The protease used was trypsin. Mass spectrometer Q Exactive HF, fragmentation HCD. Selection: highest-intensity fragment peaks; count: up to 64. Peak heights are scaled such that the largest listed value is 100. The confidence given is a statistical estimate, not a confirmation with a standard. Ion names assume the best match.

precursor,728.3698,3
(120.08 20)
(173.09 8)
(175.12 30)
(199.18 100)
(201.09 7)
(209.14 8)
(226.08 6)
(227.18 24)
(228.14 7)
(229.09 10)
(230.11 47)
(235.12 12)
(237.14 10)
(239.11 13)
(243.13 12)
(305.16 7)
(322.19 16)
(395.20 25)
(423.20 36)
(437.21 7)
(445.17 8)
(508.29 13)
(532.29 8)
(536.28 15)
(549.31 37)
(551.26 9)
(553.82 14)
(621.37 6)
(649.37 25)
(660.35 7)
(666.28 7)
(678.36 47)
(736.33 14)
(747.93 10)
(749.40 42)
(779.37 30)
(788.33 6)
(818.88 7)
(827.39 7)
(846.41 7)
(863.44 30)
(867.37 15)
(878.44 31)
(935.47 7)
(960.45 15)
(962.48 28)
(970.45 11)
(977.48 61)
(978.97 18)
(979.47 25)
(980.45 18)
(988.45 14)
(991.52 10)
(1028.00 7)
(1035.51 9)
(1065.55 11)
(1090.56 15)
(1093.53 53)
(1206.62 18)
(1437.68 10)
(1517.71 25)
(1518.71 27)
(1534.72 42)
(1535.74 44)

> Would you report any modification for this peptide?
No, none to report.

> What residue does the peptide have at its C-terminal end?
Arginine (R)

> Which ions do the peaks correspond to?
y1+ +R (175.12); y2+ +F (322.19); y4+ +NL (549.31); y5+ +E (678.36); y6+ +A (749.40); y7+ +N (863.44); y8+ +N (977.48); y9+ +I (1090.56); y12+ +SEM (1437.68); y13+ +P (1534.72); y17++ (978.97); y18++ +L (1035.51); b2+ +LL (227.18); b6+ (649.37); b10+ (1093.53); b11+ +I (1206.62); y2-NH3+ (305.16); y4-NH3+ (532.29); y5-H2O+ (660.35); y7-NH3+ (846.41); y8-NH3+ (960.45); y13-NH3+ (1517.71); y14-H2O++ (827.39); y17-NH3++ (970.45); a2+ (199.18); a6+ (621.37); a10+ (1065.55); int. AE-CO (173.09); int. AE (201.09); int. VH-CO (209.14); int. IN (228.14); int. NN (229.09); int. HP (235.12); int. VH (237.14); int. GEVH (423.20); int. PSEM (445.17); F immonium (120.08); y17++ 13C (979.47); y13-NH3+ 13C (1518.71); y13+ 13C (1535.74)

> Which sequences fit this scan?
LLGEVHPSEMINNAENLFR
Confidence: very high

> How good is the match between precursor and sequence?
The error is +1.6 ppm, given a calculated m/z of 728.3686.

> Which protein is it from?
DNA-dependent protein kinase catalytic subunit (PRKDC, P78527), residues 180 to 198.

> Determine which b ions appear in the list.
b2, b6, b10 and b11.